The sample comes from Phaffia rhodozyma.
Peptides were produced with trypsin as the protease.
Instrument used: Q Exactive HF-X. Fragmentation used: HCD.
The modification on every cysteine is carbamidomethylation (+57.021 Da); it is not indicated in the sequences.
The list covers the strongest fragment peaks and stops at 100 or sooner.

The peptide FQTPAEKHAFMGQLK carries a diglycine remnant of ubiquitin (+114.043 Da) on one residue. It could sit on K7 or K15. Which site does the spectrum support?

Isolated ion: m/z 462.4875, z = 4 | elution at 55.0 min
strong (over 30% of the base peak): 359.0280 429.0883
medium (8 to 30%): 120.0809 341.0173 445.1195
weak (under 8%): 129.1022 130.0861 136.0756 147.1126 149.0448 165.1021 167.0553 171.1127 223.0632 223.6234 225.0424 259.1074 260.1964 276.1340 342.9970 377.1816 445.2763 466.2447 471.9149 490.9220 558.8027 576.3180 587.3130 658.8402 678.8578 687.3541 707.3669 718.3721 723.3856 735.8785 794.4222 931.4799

The modification sits at K7, so the peptide is FQTPAEK[GG]HAFMGQLK. The fragment evidence, y1+ at 147.1126, y4+ at 445.2763 and y5+ at 576.3180, agrees with K7 but not with K15.

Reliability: near certain, 99%
Peak annotations: imm. F (120.0809) | y1-H2O+ (129.1022) | y1-NH3+ (130.0861) | y1+ (147.1126) | b2-NH3+ (259.1074) | y2+ (260.1964) | b2+ (276.1340) | b3+ (377.1816) | y4+ (445.2763) | y8++ (466.2447) | y12+++ (490.9220) | y5+ (576.3180) | y9++ (587.3130) | y11++ (687.3541) | y6+ (723.3856) | y12++ (735.8785) | y7+ (794.4222) | y8+ (931.4799)